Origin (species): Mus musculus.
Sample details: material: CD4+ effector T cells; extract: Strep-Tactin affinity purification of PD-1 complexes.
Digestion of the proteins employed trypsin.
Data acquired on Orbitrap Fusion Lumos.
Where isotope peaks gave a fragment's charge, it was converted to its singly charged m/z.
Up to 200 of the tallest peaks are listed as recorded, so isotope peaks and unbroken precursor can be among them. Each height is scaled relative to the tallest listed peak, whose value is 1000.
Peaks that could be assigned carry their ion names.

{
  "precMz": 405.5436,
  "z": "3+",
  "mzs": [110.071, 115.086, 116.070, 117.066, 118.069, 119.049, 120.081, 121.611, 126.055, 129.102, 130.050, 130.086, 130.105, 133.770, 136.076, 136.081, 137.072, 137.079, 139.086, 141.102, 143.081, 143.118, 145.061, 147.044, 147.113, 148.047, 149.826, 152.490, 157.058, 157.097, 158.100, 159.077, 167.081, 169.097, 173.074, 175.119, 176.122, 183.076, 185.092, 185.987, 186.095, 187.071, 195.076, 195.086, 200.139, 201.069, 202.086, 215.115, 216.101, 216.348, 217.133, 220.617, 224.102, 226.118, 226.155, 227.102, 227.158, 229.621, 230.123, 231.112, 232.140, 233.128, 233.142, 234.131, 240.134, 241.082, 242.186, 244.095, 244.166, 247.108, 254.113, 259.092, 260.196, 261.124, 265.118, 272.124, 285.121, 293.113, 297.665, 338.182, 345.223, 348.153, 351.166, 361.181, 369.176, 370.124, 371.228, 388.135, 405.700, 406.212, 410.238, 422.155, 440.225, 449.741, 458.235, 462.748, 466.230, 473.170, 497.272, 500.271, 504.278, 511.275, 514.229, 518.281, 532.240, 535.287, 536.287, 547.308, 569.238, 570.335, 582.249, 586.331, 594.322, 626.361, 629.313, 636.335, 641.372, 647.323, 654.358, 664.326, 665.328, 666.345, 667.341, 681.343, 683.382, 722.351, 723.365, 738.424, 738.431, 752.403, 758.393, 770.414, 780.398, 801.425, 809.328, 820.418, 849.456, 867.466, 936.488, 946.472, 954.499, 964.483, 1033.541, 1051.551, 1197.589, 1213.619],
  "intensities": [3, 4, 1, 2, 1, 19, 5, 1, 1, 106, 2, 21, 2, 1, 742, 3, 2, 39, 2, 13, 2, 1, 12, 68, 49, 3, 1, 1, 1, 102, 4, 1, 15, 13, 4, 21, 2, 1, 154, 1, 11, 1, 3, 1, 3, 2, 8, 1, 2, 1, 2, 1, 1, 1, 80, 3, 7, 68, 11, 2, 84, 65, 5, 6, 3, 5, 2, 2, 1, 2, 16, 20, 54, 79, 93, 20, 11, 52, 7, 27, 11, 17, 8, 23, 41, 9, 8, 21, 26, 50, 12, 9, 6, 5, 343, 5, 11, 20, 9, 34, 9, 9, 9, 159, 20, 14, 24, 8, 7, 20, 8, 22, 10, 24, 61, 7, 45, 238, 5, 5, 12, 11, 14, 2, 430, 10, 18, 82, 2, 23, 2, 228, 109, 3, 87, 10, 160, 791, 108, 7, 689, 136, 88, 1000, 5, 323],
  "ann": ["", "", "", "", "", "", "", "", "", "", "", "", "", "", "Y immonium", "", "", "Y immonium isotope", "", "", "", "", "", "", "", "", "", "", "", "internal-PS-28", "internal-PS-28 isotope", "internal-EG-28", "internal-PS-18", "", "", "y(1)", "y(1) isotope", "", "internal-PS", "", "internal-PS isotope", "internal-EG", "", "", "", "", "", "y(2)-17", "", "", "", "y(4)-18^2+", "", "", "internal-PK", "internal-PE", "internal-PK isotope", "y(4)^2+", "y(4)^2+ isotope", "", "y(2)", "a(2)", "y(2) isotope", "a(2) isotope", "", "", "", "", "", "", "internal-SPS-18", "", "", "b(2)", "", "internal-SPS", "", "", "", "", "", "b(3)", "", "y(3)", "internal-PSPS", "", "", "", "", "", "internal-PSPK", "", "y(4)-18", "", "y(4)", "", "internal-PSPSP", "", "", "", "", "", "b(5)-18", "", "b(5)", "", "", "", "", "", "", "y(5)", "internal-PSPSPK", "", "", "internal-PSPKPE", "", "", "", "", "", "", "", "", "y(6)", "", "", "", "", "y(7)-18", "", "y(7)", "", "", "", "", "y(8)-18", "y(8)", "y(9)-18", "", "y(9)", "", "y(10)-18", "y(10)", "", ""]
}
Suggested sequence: YPSPSPKPEGR (confidence 0.99)
Mods: none
Elemental formula: C54H83N15O17
Monoisotopic mass: 1213.6091 Da
Error: -0.1 ppm
Bonds covered: 10 of 10
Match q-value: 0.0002
Source protein: Programmed cell death protein 1 (Pdcd1, Q02242)
Residues: 155-165
Protein's organism: Mus musculus
Residues the ladder does not order: none